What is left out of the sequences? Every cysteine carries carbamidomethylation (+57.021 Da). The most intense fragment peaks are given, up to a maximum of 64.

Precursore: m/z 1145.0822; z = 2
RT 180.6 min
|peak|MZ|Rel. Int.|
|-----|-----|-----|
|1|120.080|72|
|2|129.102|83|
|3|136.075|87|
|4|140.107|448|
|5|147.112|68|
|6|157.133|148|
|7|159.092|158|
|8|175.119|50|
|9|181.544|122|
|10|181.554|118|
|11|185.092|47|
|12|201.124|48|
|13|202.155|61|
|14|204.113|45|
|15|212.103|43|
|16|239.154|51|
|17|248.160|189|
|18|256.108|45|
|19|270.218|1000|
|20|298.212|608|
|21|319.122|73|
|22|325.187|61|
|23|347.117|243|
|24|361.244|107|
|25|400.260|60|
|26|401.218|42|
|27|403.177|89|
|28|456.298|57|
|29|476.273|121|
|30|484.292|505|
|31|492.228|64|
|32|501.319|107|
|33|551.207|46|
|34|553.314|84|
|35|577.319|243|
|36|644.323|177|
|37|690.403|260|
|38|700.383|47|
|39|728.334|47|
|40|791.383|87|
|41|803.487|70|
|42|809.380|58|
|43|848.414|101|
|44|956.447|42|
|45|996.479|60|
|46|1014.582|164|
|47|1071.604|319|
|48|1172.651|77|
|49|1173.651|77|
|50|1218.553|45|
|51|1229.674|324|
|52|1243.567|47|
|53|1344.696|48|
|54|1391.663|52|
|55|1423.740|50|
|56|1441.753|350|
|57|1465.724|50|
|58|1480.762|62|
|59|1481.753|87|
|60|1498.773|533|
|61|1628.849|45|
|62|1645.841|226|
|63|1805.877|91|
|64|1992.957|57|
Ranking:
1. K[Propionyl]IWCFGPDGTGPNILTDITK - 0.90
Molecular formula: C104H161N25O31S; Mass error: -0.5 ppm; Share of listed intensity explained: 78%; Protein: Elongation factor 2 (EEF2, P13639); Taxon: Homo sapiens
Peak labels: 147.112 y1, 248.160 y2, 361.244 y3, 476.273 y4, 577.319 y5, 690.403 y6, 803.487 y7, 1014.582 y9, 1071.604 y10, 1172.651 y11, 1229.674 y12, 1344.696 y13, 1441.753 y14, 1498.773 y15, 1645.841 y16, 1805.877 y17, 996.479 y18 2+, 298.212 b2, 484.292 b3, 644.323 b4, 791.383 b5, 848.414 b6, 1218.553 b10, 129.102 y1-H2O, 1423.740 y14-H2O, 1480.762 y15-H2O, 1481.753 y15-NH3, 956.447 b17-NH3 2+, 157.133 a1, 270.218 a2, 456.298 a3, 212.103 internal PN, 319.122 internal WC-CO, 325.187 internal PNI, 347.117 internal WC, 551.207 internal WCFG, 120.080 F immonium, 159.092 W immonium, 1173.651 y11 13C

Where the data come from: The study's record names Escherichia coli and Homo sapiens. Recorded for this sample: strain: A549; material: cells; treatment: no fixation; dose: 1 mM labeling reagent; time: 30 min labeling; medium: Ham's F-12K with 10% FBS. Protein digestion was performed with trypsin. The measurements used Orbitrap Eclipse as the mass spectrometer and HCD for fragmentation.